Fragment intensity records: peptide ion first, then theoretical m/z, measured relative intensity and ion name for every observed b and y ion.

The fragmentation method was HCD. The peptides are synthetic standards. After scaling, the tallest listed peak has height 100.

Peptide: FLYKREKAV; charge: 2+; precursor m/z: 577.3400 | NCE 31
118.086   3 "y1"
189.123   7 "y2"
261.160   25 "b2"
317.218   3 "y3"
365.732   2 "y6^2+"
447.264   35 "y7^2+"
483.282   30 "b7^2+"
503.806   29 "y8^2+"
518.801   28 "b8^2+"
602.362   14 "y5"
708.419   2 "b5"
730.457   30 "y6"
837.462   4 "b6"
893.520   100 "y7"
965.557   9 "b7"
1006.604   12 "y8"
1036.594   2 "b8"

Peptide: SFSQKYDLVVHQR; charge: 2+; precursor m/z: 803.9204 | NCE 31
175.119   18 "y1"
235.108   38 "b2"
303.178   15 "y2"
322.140   9 "b3"
440.236   41 "y3"
450.198   9 "b4"
539.305   44 "y4"
578.293   6 "b5"
579.325   18 "y9^2+"
638.373   24 "y5"
643.354   6 "y10^2+"
686.870   35 "y11^2+"
741.357   12 "b6"
751.457   41 "y6"
760.404   9 "y12^2+"
856.384   12 "b7"
866.484   53 "y7"
969.468   6 "b8"
1029.548   100 "y8"
1068.536   6 "b9"
1157.643   38 "y9"
1167.604   3 "b10"
1285.701   6 "y10"
1304.663   6 "b11"
1372.733   12 "y11"

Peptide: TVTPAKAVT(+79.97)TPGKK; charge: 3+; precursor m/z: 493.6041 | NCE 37
147.113   32 "y1"
201.123   100 "b2"
215.145   4 "y4^2+"
275.208   15 "y2"
302.171   11 "b3"
332.229   9 "y3"
429.282   78 "y4"
505.276   10 "y9^2+"
530.330   16 "y5"
589.321   14 "y11^2+"
639.844   7 "y12^2+"
881.449   11 "y8"